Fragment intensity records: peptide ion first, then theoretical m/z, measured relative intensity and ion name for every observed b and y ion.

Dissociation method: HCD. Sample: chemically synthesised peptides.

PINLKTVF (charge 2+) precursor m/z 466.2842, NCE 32
166.086,100 <y1>
325.187,67 <b3>
211.144,64 <b2>
721.424,49 <y6>
494.297,41 <y4>
438.271,39 <b4>
566.366,30 <b5>
265.155,20 <y2>
334.211,16 <b6^2>
667.414,15 <b6>
834.508,15 <y7>
607.381,14 <y5>
383.745,11 <b7^2>

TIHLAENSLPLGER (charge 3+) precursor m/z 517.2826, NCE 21
571.320,100 <y5>
286.164,42 <y5^2>
866.437,21 <b8>
433.722,14 <b8^2>
490.264,7 <b9^2>
361.183,4 <y3>
979.521,4 <b9>
474.267,3 <y4>
342.706,2 <y6^2>
665.362,2 <b6>
779.405,2 <b7>
684.404,1 <y6>

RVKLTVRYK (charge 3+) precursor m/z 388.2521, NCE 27
666.393,100 <y5>
384.272,92 <b3>
565.346,60 <y4>
249.182,44 <b4^2>
333.700,28 <y5^2>
466.277,24 <y3>
390.242,20 <y6^2>
427.290,20 <b7^2>
508.822,19 <b8^2>
256.177,16 <b2>
497.356,16 <b4>
779.477,15 <y6>
299.705,9 <b5^2>
147.113,7 <y1>
283.176,4 <y4^2>
310.176,4 <y2>
598.404,4 <b5>
192.640,3 <b3^2>
454.290,3 <y7^2>
503.824,3 <y8^2>
907.572,3 <y7>
349.240,1 <b6^2>

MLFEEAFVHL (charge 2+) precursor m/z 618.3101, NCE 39
269.161,100 <y2>
245.132,29 <b2>
368.229,16 <y3>
991.488,10 <y8>
586.335,9 <y5>
715.377,9 <y6>
844.420,9 <y7>
515.298,8 <y4>
392.200,5 <b3>
132.102,4 <y1>
1104.572,2 <y9>